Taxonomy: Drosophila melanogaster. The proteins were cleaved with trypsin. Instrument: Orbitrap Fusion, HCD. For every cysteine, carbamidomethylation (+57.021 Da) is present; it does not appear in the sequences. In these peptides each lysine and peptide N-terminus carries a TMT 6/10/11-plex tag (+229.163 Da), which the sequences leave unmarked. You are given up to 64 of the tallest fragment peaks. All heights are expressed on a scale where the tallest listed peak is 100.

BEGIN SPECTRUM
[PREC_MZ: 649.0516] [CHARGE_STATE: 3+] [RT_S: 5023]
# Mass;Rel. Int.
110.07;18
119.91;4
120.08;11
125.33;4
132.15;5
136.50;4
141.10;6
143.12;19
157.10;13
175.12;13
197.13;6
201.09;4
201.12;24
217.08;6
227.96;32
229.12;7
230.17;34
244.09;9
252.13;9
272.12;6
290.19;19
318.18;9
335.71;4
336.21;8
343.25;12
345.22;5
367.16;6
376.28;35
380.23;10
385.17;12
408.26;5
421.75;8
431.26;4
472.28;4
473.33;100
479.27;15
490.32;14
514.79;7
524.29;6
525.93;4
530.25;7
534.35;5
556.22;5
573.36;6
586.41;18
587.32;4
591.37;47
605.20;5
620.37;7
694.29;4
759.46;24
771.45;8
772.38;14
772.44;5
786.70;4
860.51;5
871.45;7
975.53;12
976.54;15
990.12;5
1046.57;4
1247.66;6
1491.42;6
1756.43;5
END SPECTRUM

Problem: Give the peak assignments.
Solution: 376.28 y1 | 473.33 y2 | 586.41 y3 | 343.25 b1 | 490.32 b2 | 591.37 b3 | 759.46 b5 | 860.51 b6 | 975.53 b7 | 1046.57 b8 | 573.36 b3-H2O | 272.12 internal-AAE | 385.17 internal-PATD | 120.08 Imm-F | 230.17 tag ion

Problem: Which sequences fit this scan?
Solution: IFTPATDAAEILPK
Chance of being right: 0.99

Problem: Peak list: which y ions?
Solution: y1, y2 and y3.

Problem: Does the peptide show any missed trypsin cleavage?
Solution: Missed cleavages: none.